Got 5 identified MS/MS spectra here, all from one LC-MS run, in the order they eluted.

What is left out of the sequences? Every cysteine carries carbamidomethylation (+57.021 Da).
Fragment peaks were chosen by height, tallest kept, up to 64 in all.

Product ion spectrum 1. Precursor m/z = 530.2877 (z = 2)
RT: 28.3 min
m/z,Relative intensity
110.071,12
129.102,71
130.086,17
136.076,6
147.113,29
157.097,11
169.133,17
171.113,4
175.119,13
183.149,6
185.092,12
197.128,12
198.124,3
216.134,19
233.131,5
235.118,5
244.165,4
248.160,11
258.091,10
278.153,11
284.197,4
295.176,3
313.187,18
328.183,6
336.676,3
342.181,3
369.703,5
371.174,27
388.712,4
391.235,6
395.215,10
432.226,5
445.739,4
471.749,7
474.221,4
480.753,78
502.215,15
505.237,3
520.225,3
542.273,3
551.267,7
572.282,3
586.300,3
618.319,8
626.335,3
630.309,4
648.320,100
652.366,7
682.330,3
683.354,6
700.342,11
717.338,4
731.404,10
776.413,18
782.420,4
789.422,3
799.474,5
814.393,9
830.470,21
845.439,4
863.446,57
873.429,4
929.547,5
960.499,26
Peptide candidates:
1) VPSKPCLMK (secure)
Residues whose order the peaks leave open: none
Assignments: y1-H2O at 129.102, y1-NH3 at 130.086, y1 at 147.113, internal PS-CO at 157.097, a2 at 169.133, internal PS at 185.092, b2 at 197.128, internal SK-H2O at 198.124, internal SK at 216.134, internal PC at 258.091, y2 at 278.153, internal PSK-H2O at 295.176, internal PSK at 313.187, internal PCL at 371.174, y6(2+) at 388.712, y3 at 391.235, y7(2+) at 432.226, y8-H2O(2+) at 471.749, y8(2+) at 480.753, internal PCLM at 502.215, y4 at 551.267, y5 at 648.320, internal PSKPCL at 683.354, y6 at 776.413, b7 at 782.420, y7-H2O at 845.439, y7 at 863.446, y8 at 960.499

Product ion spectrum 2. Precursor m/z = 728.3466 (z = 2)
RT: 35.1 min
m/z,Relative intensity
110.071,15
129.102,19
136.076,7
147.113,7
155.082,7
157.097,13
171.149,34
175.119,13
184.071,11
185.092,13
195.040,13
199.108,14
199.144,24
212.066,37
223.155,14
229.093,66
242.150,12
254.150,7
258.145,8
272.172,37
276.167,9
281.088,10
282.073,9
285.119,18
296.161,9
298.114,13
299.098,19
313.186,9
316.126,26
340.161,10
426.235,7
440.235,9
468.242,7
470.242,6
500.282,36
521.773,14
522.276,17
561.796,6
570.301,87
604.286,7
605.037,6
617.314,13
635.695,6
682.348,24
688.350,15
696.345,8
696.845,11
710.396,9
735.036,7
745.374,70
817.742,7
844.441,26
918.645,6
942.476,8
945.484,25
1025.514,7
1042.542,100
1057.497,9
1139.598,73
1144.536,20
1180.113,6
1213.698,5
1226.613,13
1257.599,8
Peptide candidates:
1) NNSPPTVGAFGHTR at M+1 (probable)
Residues whose order the peaks leave open: G11-H12
Assignments: imm H at 110.071, internal VG-CO at 129.102, internal VG at 157.097, y1 at 175.119, internal SP at 185.092, internal PT at 199.108, b2-NH3 at 212.066, b2 at 229.093, internal TVG at 258.145, y2 at 276.167, internal PPT at 296.161, b3-H2O at 298.114, b3-NH3 at 299.098, b3 at 316.126, internal PTVGA at 426.235, y4 at 470.242, y10(2+) at 521.773, y10(2+) M+1 at 522.276, y11-NH3(2+) at 561.796, y11(2+) at 570.301, y5 at 617.314, y6 at 688.350, y7 at 745.374, y8 at 844.441, y9 at 945.484, y10-NH3 at 1025.514, y10 at 1042.542, y11 at 1139.598, y12 at 1226.613

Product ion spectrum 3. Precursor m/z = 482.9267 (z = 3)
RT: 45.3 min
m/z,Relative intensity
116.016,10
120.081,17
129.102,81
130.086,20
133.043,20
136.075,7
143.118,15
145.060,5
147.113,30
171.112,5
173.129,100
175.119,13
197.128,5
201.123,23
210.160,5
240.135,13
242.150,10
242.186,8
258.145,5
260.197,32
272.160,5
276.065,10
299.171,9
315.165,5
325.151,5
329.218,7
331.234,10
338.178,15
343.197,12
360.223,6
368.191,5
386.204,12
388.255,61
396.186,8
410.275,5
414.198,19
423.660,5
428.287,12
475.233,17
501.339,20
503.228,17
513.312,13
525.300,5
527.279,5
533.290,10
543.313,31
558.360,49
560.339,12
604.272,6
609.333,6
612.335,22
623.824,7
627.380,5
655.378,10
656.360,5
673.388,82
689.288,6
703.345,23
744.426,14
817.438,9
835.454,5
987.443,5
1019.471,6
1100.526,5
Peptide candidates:
1) SLKVDCAN(deam)GIGALK (secure)
Residues whose order the peaks leave open: S1-L2
Assignments: y1-H2O at 129.102, y1-NH3 at 130.086, imm C(cam) at 133.043, internal GI-CO at 143.118, y1 at 147.113, internal GI at 171.112, a2 at 173.129, b2 at 201.123, internal IGA at 242.150, y2-H2O at 242.186, y2 at 260.197, b5(2+) at 272.160, internal DC at 276.065, internal GIGA at 299.171, b3 at 329.218, y3 at 331.234, internal KVD at 343.197, y4 at 388.255, b4-H2O at 410.275, b4 at 428.287, y5 at 501.339, internal KVDC at 503.228, b5-H2O at 525.300, b5 at 543.313, y6 at 558.360, y12(2+) at 623.824, y7-NH3 at 656.360, y7 at 673.388, b6 at 703.345, y8 at 744.426

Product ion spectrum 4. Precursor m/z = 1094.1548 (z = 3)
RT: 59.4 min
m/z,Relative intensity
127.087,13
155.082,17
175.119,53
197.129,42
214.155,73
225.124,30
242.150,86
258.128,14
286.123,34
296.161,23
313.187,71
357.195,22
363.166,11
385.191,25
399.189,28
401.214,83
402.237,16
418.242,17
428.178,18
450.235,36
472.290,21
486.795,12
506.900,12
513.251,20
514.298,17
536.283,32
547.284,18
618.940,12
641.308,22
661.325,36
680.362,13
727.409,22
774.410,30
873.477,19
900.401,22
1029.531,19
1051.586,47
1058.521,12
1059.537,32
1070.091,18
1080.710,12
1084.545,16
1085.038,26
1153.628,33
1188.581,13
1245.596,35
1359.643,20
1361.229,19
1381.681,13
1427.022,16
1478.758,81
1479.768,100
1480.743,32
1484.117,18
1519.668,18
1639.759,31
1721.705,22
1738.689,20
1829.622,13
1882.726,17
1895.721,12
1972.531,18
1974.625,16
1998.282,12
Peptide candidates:
1) QLAPGMVQQMQSVCSDCNGEGEVINEKDR at M+1 (probable)
Residues whose order the peaks leave open: Q1-L2, P4-M10, Q11-C14, S15-D16, G21-E22, K27-D28
Assignments: internal PG-CO at 127.087, internal PG at 155.082, y1 at 175.119, a2 at 214.155, b2-NH3 at 225.124, b2 at 242.150, internal PGM at 286.123, b3-NH3 at 296.161, b3 at 313.187, internal PGMV at 385.191, y3-NH3 at 401.214, y3 at 418.242, b5-NH3 at 450.235, internal PGMVQ at 513.251, y4 at 547.284, internal PGMVQQ at 641.308, y5 at 661.325, y6 at 774.410, y7 at 873.477, y9 at 1059.537, b10 at 1084.545, y10 at 1188.581, y11 at 1245.596, y12 at 1359.643, b13-NH3 at 1381.681, y26(2+) at 1484.117, y13 at 1519.668, y15 at 1721.705

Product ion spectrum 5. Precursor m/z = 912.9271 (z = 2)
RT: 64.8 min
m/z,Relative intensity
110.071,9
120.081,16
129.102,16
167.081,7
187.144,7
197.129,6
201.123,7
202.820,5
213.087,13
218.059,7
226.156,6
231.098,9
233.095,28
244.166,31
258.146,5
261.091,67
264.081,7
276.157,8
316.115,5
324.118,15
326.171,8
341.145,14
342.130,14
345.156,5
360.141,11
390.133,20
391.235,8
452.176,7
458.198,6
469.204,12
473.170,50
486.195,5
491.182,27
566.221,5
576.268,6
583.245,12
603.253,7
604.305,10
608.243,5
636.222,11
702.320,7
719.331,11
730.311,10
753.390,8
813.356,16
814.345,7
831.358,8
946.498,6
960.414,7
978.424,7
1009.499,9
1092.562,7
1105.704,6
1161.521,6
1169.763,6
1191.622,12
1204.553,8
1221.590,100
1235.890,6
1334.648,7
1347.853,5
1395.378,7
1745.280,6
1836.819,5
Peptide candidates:
1) MEETIPDQQNFTFPK (secure)
Residues whose order the peaks leave open: M1-E2, P6-D7, N10-T12, P14-K15
Assignments: imm F at 120.081, y1-H2O at 129.102, internal PD at 213.087, y2-H2O at 226.156, internal ET at 231.098, a2 at 233.095, y2 at 244.166, b2 at 261.091, internal IPD at 326.171, internal PDQ at 341.145, internal EET-H2O at 342.130, internal EET at 360.141, b3 at 390.133, y3 at 391.235, internal PDQQ at 469.204, b4-H2O at 473.170, internal DQQN at 486.195, b4 at 491.182, internal PDQQN at 583.245, internal PDQQNF at 730.311, y6 at 753.390, y8 at 1009.499, y10-NH3 at 1204.553, y10 at 1221.590

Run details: Biological source: Homo sapiens. The sample: clinical group: histologically normal; time: adult; material: testis; extract: basic reversed-phase peptide fractionation; method: basic reversed-phase fractionation, LTQ Orbitrap Elite; fraction: 06. The proteins had been digested by trypsin. Fragmentation used: HCD.